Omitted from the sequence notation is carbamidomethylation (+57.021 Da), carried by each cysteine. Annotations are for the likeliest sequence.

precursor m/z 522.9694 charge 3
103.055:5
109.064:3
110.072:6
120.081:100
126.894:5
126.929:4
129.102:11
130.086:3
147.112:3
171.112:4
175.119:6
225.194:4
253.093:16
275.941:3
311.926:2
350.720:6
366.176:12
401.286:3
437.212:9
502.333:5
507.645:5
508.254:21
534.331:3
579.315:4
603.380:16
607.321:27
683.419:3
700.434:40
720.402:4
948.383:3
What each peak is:
ion	m/z
y(1) +R	175.119
y(3) +LI	401.286
y(4) +T	502.333
y(5) +T	603.380
y(6) +P	700.434
y(6)++	350.720
b(2) +DH	253.093
b(3) +L	366.176
b(4) +A	437.212
b(5) +A	508.254
b(6) +V	607.321
b(7) +L	720.402
int(AV)	171.112
H immonium	110.072
F immonium	120.081
ID: DHLAAVLFPTTLIR 99%
Modified residues: none | Precursor mass error: -4.2 ppm | Matched intensity: 82% | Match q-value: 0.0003 | Protein: Protein LEG1 homolog (LEG1, Q6P5S2) | Observed mass: 1565.886 Da | Termini: one end was not made by the enzyme

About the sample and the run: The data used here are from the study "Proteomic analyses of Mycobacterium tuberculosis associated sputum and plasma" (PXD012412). Organisms in this study: Mycobacterium tuberculosis and Homo sapiens. Sample details: extract: FASP tryptic digest. The proteins were cleaved with trypsin. Acquisition: HCD on Q Exactive.